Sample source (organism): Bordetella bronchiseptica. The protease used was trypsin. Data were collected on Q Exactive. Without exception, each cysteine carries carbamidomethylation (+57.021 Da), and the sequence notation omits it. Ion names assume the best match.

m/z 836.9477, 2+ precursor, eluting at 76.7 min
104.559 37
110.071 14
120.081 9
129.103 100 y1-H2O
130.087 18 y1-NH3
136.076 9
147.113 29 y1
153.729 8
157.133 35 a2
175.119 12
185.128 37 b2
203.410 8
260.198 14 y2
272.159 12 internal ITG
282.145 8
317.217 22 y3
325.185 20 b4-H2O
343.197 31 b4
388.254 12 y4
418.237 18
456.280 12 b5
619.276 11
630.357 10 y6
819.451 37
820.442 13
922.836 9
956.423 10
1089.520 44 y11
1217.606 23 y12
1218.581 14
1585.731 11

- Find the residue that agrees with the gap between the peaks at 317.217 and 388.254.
  Here the gap is 71.037, a match for alanine (A) with its residue mass of 71.037.

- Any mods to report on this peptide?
  Nope.

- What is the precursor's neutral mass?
  1671.881 Da, found by subtracting 1.00728 from the m/z and multiplying the difference by 2.

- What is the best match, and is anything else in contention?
  AITGLKGDTADQNAGIK
Estimated probability: 99%

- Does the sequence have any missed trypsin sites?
  Missed after K6; count 1.

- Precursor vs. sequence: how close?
  The deviation from the calculated m/z of 836.9469 is +1.0 ppm.

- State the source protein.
  Chaperonin GroEL (groEL, Q7WNS4), residues 425 to 441.